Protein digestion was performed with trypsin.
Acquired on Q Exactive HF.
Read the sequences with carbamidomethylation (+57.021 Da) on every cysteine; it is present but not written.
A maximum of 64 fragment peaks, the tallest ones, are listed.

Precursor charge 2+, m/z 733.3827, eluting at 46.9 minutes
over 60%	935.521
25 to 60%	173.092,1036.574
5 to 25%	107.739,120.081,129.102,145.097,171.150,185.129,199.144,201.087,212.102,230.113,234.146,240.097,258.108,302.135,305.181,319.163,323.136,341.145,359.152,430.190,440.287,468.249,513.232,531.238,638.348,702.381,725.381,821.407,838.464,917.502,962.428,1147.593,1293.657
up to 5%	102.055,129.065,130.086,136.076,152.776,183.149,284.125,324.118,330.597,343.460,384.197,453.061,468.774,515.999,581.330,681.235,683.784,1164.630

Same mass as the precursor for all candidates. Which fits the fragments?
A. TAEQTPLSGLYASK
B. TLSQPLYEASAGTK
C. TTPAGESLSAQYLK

A

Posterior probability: 0.99
Interpreted peaks:
* 234.146 = y2
* 305.181 = y3
* 468.249 = y4
* 581.330 = y5
* 638.348 = y6
* 725.381 = y7
* 838.464 = y8
* 935.521 = y9
* 1036.574 = y10
* 1164.630 = y11
* 1293.657 = y12
* 173.092 = b2
* 302.135 = b3
* 430.190 = b4
* 531.238 = b5
* 129.102 = y1-H2O
* 130.086 = y1-NH3
* 917.502 = y9-H2O
* 1147.593 = y11-NH3
* 284.125 = b3-H2O
* 513.232 = b5-H2O
* 145.097 = a2
* 201.087 = internal-AE
* 212.102 = internal-QT-H2O
* 230.113 = internal-QT
* 240.097 = internal-EQ-H2O
* 258.108 = internal-EQ
* 102.055 = immonium E
* 136.076 = immonium Y